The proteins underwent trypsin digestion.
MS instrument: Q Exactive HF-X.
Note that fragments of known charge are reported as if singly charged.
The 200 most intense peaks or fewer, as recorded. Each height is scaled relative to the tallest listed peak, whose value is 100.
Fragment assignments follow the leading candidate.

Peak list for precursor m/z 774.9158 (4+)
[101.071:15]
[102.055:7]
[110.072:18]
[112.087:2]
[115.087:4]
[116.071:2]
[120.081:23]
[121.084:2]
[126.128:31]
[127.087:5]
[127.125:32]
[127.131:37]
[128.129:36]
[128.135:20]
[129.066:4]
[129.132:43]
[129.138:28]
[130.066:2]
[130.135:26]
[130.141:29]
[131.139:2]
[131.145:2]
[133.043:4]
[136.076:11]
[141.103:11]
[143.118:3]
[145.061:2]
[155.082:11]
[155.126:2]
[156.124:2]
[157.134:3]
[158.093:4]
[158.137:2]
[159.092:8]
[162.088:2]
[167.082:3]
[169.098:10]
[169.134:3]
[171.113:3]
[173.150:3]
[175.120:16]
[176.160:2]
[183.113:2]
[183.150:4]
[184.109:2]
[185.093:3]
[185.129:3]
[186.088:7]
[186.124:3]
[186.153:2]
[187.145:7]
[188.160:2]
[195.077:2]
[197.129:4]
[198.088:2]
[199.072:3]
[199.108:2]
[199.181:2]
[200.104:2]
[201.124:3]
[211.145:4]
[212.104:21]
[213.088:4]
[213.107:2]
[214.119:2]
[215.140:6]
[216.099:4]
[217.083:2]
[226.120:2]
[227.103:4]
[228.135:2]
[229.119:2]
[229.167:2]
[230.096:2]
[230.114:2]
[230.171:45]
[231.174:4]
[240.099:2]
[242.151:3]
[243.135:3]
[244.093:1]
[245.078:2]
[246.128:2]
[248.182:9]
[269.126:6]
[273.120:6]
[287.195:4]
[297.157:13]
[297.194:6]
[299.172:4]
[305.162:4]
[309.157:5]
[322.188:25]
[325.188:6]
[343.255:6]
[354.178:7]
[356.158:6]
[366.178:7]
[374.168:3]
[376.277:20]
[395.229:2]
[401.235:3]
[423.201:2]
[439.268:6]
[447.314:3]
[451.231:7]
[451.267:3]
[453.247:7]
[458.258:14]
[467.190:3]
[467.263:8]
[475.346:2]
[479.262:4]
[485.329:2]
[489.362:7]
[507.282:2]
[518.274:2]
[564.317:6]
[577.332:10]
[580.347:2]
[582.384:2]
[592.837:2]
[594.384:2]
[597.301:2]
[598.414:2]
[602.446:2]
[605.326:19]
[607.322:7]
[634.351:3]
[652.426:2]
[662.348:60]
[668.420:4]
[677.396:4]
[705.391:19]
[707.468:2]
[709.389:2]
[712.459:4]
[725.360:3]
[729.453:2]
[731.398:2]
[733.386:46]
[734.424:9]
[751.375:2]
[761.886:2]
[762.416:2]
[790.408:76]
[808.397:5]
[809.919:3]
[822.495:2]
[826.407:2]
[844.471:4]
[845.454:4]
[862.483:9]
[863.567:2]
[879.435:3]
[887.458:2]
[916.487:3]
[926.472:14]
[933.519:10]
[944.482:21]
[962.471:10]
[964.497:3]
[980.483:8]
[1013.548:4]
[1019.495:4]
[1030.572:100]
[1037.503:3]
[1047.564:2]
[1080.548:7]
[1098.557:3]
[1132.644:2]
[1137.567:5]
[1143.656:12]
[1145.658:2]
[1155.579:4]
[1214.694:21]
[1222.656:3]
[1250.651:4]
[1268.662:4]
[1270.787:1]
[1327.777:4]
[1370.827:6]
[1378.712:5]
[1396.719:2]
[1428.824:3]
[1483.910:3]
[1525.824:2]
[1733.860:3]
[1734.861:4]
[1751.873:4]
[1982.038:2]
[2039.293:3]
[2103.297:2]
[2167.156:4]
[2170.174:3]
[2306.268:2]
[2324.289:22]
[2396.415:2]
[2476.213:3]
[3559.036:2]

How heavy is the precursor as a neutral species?
3095.634 Da, which is the difference m/z − 1.00728 multiplied by 4.

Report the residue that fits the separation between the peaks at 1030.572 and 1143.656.
The observed gap, 113.084, agrees with the residue mass of leucine or isoleucine (L/I), 113.084.

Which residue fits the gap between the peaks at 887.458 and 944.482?
With a residue mass of 57.021, glycine (G) matches the gap of 57.024.

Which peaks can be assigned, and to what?
y1	175.120
y2	322.188
y3	451.231
y3 2+	226.120
y4	564.317
y5	677.396
y6	734.424
y7	862.483
y8	933.519
y8 2+	467.263
y9	1030.572
y10	1143.656
y11	1214.694
y12	1327.777
y13	1428.824
b1	287.195
b3	401.235
b4	458.258
b5	605.326
b6	662.348
b7	733.386
b8	790.408
b9	887.458
b10	944.482
b12	1098.557
b13	1155.579
b14	1268.662
b15	1396.719
y1-NH3	158.093
y2-NH3	305.162
y7-H2O	844.471
y7-NH3	845.454
y8-NH3	916.487
y9-NH3	1013.548
b10-H2O	926.472
b12-H2O	1080.548
b13-H2O	1137.567
b14-H2O	1250.651
b15-H2O	1378.712
b19-H2O	1751.873
a5	577.332
a6	634.351
a7	705.391
a8	762.416
internal GP-CO	127.087
internal GA	129.066
internal PA-CO	141.103
internal GL-CO	143.118
internal SG	145.061
internal GP	155.082
internal IA-CO	157.134
internal PA	169.098
internal GL	171.113
internal LP-CO	183.150
internal IA	185.129
internal GQ	186.088
internal TI-CO	187.145
internal TI-H2O	197.129
internal QS-H2O	198.088
internal AQ	200.104
internal LP	211.145
internal GPG	212.104
internal TI	215.140
internal QS	216.099
internal GGL	228.135
internal QT	230.114
internal LQ	242.151
internal IE	243.135
internal GPGG	269.126
internal QSG	273.120
internal PAQ	297.157
internal GLQ	299.172
internal GPGP	309.157
internal PGGL	325.188
internal PAQG	354.178
internal PGPGG	366.178
internal SGQT	374.168
internal PGGLQ	453.247
internal PGPGGL	479.262
internal PAQGLI	580.347
Imm-Q	101.071
Imm-E	102.055
Imm-R-NH3	112.087
Imm-F	120.081
intact tag	230.171
reporter	126.128
reporter	127.125
reporter	127.131
reporter	128.129
reporter	128.135
reporter	129.132
reporter	129.138
reporter	130.135
reporter	130.141
reporter	131.139
reporter	131.145
Imm-F isotope	121.084
internal GPG isotope	213.107
intact tag isotope	231.174

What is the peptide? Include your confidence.
(tmt)-GGGGFGAGPGPGGLQSGQTIALPAQGLIEFR - 0.99

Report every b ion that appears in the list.
b1, b3, b4, b5, b6, b7, b8, b9, b10, b12, b13, b14 and b15.

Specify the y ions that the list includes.
y1, y2, y3, y4, y5, y6, y7, y8, y9, y10, y11, y12 and y13.

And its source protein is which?
Transcriptional regulator protein Pur-beta (PURB, Q96QR8), residues 153 to 183.

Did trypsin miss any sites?
There are none.